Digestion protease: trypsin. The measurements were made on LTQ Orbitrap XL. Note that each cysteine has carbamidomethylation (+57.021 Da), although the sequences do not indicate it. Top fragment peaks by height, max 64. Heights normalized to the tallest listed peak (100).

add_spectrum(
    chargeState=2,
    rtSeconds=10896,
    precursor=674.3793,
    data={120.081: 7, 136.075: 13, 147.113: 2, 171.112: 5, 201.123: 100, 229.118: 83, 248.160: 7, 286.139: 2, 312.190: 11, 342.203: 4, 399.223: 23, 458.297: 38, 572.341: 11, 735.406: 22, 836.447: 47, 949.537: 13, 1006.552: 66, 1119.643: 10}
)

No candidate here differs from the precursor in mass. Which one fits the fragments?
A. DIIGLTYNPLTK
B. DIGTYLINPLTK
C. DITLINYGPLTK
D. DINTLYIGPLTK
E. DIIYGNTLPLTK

A fits best. In terms of matched b and y ions, the counts are 12 for A, 7 for B, 5 for C, 5 for D and 7 for E.

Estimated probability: 0.99
Matched peaks:
- 147.113: y1
- 248.160: y2
- 458.297: y4
- 572.341: y5
- 735.406: y6
- 836.447: y7
- 949.537: y8
- 1006.552: y9
- 1119.643: y10
- 229.118: b2
- 342.203: b3
- 399.223: b4
- 201.123: a2
- 171.112: internal-IG
- 312.190: internal-PLT
- 136.075: immonium Y